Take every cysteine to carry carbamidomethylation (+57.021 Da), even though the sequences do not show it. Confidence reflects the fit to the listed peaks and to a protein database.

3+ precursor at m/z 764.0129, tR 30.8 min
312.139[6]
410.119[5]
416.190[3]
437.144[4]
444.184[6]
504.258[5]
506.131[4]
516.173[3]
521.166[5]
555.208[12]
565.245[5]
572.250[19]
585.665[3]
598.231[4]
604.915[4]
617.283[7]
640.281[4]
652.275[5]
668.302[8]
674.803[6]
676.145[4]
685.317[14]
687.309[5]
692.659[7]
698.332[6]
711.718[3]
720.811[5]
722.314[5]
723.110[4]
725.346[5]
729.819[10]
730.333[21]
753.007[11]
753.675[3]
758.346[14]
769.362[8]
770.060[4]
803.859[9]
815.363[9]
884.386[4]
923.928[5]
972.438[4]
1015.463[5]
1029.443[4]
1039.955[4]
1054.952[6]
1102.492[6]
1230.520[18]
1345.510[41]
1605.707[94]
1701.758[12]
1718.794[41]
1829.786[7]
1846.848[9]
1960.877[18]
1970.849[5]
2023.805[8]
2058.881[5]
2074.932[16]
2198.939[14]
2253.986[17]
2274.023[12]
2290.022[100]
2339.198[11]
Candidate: TNNNQLFLDTNMDAGHGGASGR, 99%
Precursor error: -1.0 ppm | Matched intensity: 65% | Bonds covered: 14 of 21 | From protein: Proline-specific endopeptidase (SAMN05444388_105301, A0A1M5PAN3) | Species: Flavobacterium johnsoniae
What each peak is: [(504.258, "y6"), (698.332, "y8"), (769.362, "y9"), (884.386, "y10"), (565.245, "y12 2+"), (1230.520, "y13"), (729.819, "y15 2+"), (1605.707, "y16"), (1718.794, "y17"), (1846.848, "y18"), (923.928, "y18 2+"), (1960.877, "y19"), (2074.932, "y20"), (730.333, "y21 3+"), (444.184, "b4"), (572.250, "b5"), (685.317, "b6"), (2058.881, "b20"), (720.811, "y15-H2O 2+"), (1701.758, "y17-NH3"), (972.438, "y19-NH3 2+"), (1029.443, "y20-NH3 2+"), (555.208, "b5-NH3"), (668.302, "b6-NH3"), (815.363, "b7-NH3"), (416.190, "a4"), (758.346, "p-NH3 3+"), (2290.022, "p")]

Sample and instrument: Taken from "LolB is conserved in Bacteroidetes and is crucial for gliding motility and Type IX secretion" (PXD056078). Source species: Flavobacterium johnsoniae. Digest: trypsin. The instrument used was timsTOF Pro.